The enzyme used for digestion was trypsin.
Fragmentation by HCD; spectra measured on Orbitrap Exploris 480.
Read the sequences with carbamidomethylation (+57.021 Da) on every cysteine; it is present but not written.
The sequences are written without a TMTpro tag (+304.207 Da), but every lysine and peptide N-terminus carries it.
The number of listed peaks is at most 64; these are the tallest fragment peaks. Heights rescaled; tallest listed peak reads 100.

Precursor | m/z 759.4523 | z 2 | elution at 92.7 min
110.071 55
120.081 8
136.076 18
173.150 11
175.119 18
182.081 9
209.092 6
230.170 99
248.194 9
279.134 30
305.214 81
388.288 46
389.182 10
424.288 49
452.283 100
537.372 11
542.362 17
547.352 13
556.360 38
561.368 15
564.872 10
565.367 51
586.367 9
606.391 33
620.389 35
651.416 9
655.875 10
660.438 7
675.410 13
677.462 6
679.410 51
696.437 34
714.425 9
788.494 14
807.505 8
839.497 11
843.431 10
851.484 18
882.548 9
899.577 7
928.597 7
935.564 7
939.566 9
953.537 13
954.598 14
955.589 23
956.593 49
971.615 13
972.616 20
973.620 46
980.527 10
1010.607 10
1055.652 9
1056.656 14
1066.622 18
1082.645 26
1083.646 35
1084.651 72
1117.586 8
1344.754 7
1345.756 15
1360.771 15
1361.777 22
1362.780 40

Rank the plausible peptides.
FLNKQPY
Estimated probability: 0.98

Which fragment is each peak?
452.283,b1
305.214,tag ion
679.410,b3
565.367,b2
424.288,a1
556.360,b4++
620.389,b5++
279.134,y2
136.076,Imm-Y
1066.622,y6
788.494,internal LNKQ
675.410,internal NKQ
547.352,b2-H2O
953.537,y5
537.372,a2
839.497,y4
389.182,y3-H2O
182.081,y1
651.416,a3
120.081,Imm-F
660.438,internal LNK

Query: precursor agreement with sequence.
A theoretical m/z of 759.4522 puts the error at +0.1 ppm.

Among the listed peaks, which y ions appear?
y1, y2, y4, y5 and y6.